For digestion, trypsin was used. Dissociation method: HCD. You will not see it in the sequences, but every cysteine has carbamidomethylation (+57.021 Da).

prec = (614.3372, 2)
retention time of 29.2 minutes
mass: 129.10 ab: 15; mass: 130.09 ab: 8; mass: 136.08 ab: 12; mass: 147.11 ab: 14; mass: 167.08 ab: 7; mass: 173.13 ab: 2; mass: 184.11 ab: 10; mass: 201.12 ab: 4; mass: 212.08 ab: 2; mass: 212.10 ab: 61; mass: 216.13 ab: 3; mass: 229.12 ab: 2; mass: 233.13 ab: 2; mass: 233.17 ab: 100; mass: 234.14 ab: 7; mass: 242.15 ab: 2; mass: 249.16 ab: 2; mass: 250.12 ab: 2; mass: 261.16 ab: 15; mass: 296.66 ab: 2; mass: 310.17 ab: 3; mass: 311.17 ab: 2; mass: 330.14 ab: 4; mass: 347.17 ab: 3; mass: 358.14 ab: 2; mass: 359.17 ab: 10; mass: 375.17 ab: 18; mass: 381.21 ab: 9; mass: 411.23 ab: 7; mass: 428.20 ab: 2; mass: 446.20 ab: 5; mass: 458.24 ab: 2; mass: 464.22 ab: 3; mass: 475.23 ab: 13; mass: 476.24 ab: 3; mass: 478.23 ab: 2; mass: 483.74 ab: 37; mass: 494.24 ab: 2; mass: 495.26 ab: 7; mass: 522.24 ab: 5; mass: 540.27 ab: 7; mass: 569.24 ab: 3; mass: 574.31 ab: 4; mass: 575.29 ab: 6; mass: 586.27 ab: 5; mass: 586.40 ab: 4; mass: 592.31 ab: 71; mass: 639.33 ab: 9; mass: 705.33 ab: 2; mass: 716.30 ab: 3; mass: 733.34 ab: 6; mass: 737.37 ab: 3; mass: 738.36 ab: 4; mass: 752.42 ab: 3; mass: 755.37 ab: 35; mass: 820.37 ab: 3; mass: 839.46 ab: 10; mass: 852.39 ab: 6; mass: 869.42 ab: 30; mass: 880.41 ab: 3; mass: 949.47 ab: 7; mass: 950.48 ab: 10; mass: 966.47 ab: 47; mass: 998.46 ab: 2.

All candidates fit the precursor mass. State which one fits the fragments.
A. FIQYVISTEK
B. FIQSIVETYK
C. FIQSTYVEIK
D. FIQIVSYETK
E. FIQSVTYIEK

The answer is B, FIQSIVETYK. The number of matched b and y ions is 3 for A, 8 for B, 4 for C, 4 for D and 4 for E.

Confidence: secure, 99%
Ion assignments:
  147.11 y1
  310.17 y2
  411.23 y3
  540.27 y4
  639.33 y5
  752.42 y6
  839.46 y7
  261.16 b2
  129.10 y1-18
  130.09 y1-17
  950.48 y8-17
  458.24 b4-18
  233.17 a2
  136.08 Imm-Y